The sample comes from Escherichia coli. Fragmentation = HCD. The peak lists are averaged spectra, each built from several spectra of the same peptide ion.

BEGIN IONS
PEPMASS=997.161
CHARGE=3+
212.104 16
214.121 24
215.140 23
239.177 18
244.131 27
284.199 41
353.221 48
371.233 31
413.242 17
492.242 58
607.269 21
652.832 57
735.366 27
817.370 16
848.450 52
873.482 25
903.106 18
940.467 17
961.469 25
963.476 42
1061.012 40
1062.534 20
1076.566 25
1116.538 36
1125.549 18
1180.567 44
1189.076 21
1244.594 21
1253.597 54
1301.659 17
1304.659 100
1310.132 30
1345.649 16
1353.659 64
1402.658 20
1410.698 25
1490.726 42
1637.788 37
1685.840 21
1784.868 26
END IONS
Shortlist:
- GLLSLEQQGAAHFFGEPMLDIKDWMR, very high, 99%
Chemical formula: C135H205N35O38S2; Intensity explained: 79%; Cleavages seen: 17 of 25; From protein: Uncharacterized protein YjgR (yjgR, P39342); Position in protein: 186-211
Fragment annotation: {"internal-KD": 244.131, "b3": 284.199, "b4-H2O": 353.221, "b4": 371.233, "y3": 492.242, "y4": 607.269, "y10++": 652.832, "y5": 735.366, "y6": 848.450, "y24+++": 940.467, "y15++": 961.469, "y7": 963.476, "y18++": 1061.012, "y8": 1076.566, "y19-NH3++": 1116.538, "y20-NH3++": 1180.567, "y20++": 1189.076, "y21-H2O++": 1244.594, "y21++": 1253.597, "y10": 1304.659, "y22++": 1310.132, "y23++": 1353.659, "y12": 1490.726, "y13": 1637.788, "b16": 1685.840, "y14": 1784.868}